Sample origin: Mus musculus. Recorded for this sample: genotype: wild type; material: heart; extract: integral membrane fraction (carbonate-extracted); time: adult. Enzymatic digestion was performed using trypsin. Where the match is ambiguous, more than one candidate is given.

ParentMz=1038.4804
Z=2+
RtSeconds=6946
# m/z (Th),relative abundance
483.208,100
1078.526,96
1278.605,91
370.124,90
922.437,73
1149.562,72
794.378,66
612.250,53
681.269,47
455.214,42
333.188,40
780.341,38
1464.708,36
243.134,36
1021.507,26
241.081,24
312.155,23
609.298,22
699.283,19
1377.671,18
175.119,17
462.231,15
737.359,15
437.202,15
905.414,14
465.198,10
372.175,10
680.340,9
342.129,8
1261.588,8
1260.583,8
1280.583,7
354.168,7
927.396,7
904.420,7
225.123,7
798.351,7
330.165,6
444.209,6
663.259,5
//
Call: (-17.03)-QEELESVEAGVQGGAFEGTR 99%
PTMs: cyclisation to pyroglutamate on the N-terminus
Formula: C87H134N24O35
Monoisotopic mass: 2074.9443 Da
Matched intensity: 97%
Bonds covered: 17 of 19
Taxon: Mus musculus
Marked peaks: 175.119 -> y1, 333.188 -> y3, 462.231 -> y4, 609.298 -> y5, 680.340 -> y6, 737.359 -> y7, 794.378 -> y8, 922.437 -> y9, 1021.507 -> y10, 1078.526 -> y11, 1149.562 -> y12, 1278.605 -> y13, 1377.671 -> y14, 1464.708 -> y15, 241.081 -> b2, 370.124 -> b3, 483.208 -> b4, 612.250 -> b5, 699.283 -> b6, 798.351 -> b7, 927.396 -> b8, 904.420 -> y9-18, 905.414 -> y9-17, 1261.588 -> y13-17, 465.198 -> b4-18, 681.269 -> b6-18, 780.341 -> b7-18, 342.129 -> a3, 455.214 -> a4, 225.123 -> internal EL-18, 243.134 -> internal EL, 312.155 -> internal LES-18, 330.165 -> internal LES, 354.168 -> internal EEL-18, 372.175 -> internal EEL